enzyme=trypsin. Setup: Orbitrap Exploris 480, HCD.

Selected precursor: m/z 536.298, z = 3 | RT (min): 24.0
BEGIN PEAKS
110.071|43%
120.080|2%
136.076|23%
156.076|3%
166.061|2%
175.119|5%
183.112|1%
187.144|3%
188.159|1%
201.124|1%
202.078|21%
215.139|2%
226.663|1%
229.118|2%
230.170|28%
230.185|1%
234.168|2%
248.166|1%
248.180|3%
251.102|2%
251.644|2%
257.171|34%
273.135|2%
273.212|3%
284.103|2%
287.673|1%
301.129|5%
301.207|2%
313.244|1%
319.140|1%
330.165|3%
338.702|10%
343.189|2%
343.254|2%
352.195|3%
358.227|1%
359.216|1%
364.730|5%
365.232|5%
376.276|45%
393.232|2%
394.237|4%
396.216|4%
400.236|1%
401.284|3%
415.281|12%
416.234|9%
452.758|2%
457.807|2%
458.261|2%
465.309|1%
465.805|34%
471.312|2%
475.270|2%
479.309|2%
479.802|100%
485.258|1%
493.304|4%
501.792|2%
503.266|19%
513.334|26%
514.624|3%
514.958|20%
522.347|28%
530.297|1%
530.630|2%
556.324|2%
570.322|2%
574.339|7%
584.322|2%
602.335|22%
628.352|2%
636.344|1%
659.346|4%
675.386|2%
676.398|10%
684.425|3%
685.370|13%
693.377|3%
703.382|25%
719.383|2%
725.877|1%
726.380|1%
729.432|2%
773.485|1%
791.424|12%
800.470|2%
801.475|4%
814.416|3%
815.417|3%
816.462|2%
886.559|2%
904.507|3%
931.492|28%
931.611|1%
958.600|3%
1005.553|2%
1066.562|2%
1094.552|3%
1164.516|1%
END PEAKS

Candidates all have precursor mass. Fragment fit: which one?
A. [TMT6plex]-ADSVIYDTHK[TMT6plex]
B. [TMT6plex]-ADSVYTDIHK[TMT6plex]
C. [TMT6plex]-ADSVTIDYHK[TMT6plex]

The answer is C.

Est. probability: 99%
Explained peaks: 110.071 is imm H | 136.076 is imm Y | 183.112 is internal-VT-H2O | 187.144 is internal-TI-CO | 201.124 is internal-VT | 215.139 is internal-TI | 229.118 is internal-ID | 230.170 is whole tag | 257.171 is y2++ | 273.135 is internal-YH-CO | 273.212 is a1 | 301.129 is internal-YH | 301.207 is b1 | 330.165 is internal-TID | 338.702 is y3++ | 376.276 is y1 | 396.216 is y4++ | 416.234 is b2 | 452.758 is y5++ | 475.270 is a3 | 485.258 is b3-H2O | 503.266 is b3 | 513.334 is y2 | 530.297 is p-H2O+++ | 530.630 is p-H2O+++ iso1 | 574.339 is a4 | 584.322 is b4-H2O | 602.335 is b4 | 675.386 is a5 | 676.398 is y3 | 685.370 is b5-H2O | 703.382 is b5 | 791.424 is y4 | 816.462 is b6 | 904.507 is y5 | 931.492 is b7 | 1005.553 is y6 | 1066.562 is a8 | 1094.552 is b8